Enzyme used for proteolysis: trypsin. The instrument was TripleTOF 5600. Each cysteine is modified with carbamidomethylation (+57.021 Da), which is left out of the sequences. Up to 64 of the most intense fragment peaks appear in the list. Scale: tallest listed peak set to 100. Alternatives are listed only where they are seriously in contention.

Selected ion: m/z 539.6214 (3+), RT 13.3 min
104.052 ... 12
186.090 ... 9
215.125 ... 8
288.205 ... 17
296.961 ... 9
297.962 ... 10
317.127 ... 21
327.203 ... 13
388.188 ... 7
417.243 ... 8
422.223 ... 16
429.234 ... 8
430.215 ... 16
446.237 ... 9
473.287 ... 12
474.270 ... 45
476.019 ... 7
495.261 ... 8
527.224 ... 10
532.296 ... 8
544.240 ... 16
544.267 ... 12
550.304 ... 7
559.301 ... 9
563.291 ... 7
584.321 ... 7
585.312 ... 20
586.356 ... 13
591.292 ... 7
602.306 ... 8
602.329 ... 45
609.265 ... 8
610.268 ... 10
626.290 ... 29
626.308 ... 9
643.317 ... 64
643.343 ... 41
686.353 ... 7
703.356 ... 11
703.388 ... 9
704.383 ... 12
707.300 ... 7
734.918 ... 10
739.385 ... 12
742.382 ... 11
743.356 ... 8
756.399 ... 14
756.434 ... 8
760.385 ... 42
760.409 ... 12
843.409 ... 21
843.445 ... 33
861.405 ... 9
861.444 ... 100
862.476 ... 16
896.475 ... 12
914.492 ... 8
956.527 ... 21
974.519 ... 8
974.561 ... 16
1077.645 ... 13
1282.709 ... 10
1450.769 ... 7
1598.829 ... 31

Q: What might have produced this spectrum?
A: MGQLNVLTGTQGEIR, probability 99%

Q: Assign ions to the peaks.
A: 104.052 imm. M, 288.205 y2, 317.127 b3, 327.203 internal-LNV, 417.243 y3, 422.223 y8-H2O++, 430.215 b4, 474.270 y4, 527.224 b5-NH3, 584.321 y5-H2O, 585.312 y11-H2O++, 602.329 y5, 626.290 b6-NH3, 643.317 b6, 686.353 y6-NH3, 739.385 b7-NH3, 742.382 y7-H2O, 743.356 y7-NH3, 756.399 b7, 760.385 y7, 843.445 y8-H2O, 861.444 y8, 896.475 b9-H2O, 914.492 b9, 956.527 y9-H2O, 974.519 y9, 1282.709 y12-H2O

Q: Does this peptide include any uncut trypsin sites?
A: Zero missed sites.

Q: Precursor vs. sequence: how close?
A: Against the calculated m/z of 539.6190, the error is +4.4 ppm.

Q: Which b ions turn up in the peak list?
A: b3, b4, b6, b7 and b9.

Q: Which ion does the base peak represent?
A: m/z 861.444 is labelled y8, which refers to the last 8 residues (TGTQGEIR), charge 1+.